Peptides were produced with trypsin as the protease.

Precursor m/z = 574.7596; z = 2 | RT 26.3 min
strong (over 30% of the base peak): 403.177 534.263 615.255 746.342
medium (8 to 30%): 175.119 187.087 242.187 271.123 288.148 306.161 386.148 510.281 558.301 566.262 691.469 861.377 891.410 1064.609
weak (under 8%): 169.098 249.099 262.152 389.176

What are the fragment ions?
- y1, 175.119
- y2, 262.152
- y5, 534.263
- y7, 746.342
- y8, 861.377
- b2, 288.148
- b3, 403.177
- b5, 615.255
- b2-NH3, 271.123
- b3-NH3, 386.148

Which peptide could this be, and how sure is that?
1) MRDPDTGNSR: firm

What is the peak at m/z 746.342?
What appears at m/z 746.342 is y7, namely the last 7 residues (PDTGNSR), charge 1+.

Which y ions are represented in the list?
y1, y2, y5, y7 and y8.

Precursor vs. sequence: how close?
Theoretical m/z 574.7593; mass error +0.5 ppm.

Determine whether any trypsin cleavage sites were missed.
Number missed: 1, directly after R2.